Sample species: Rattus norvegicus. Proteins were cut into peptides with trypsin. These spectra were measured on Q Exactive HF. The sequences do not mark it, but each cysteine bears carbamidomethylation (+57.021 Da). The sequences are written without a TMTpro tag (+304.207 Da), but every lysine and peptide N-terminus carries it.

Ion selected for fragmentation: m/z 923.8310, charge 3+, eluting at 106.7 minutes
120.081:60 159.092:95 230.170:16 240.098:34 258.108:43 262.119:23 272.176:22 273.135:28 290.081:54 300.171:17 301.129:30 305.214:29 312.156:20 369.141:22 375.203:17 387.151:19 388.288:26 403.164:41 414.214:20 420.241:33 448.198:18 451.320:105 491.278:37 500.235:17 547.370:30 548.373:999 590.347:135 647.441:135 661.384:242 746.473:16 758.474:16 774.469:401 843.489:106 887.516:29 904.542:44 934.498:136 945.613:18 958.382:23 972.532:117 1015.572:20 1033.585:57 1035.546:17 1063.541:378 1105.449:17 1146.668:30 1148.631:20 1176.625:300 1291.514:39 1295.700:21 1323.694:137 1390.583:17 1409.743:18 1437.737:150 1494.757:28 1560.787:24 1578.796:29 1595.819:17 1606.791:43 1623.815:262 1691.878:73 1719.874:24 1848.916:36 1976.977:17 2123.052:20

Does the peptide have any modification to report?
None.

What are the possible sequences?
1. DAVALCELFNWLEQEVPK, confident

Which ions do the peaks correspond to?
120.081	Imm-F
159.092	Imm-W
240.098	int(EQ-H2O)
258.108	int(EQ)
262.119	int(FN)
272.176	int(WL-CO)
273.135	int(NW-CO)
290.081	int(CE)
300.171	int(WL)
301.129	int(NW)
305.214	tag ion
369.141	int(EQE-H2O)
375.203	int(LFN)
387.151	int(EQE)
403.164	int(LCE)
414.214	int(NWL)
420.241	b_1+
448.198	int(FNW)
451.320	y_1+
491.278	b_2+
500.235	int(LEQE)
548.373	y_2+
590.347	b_3+
647.441	y_3+
661.384	b_4+
746.473	a_5+
758.474	y_4-H2O+
774.469	b_5+
887.516	y_5-NH3+
904.542	y_5+
934.498	b_6+
1015.572	y_6-H2O+
1033.585	y_6+
1035.546	a_7+
1063.541	b_7+
1146.668	y_7+
1148.631	a_8+
1176.625	b_8+
1295.700	a_9+
1323.694	b_9+
1409.743	a_10+
1437.737	b_10+
1595.819	a_11+
1606.791	b_11-NH3+
1623.815	b_11+
1719.874	b_12-NH3+
1848.916	b_13-NH3+
1976.977	b_14-NH3+
2123.052	b_15+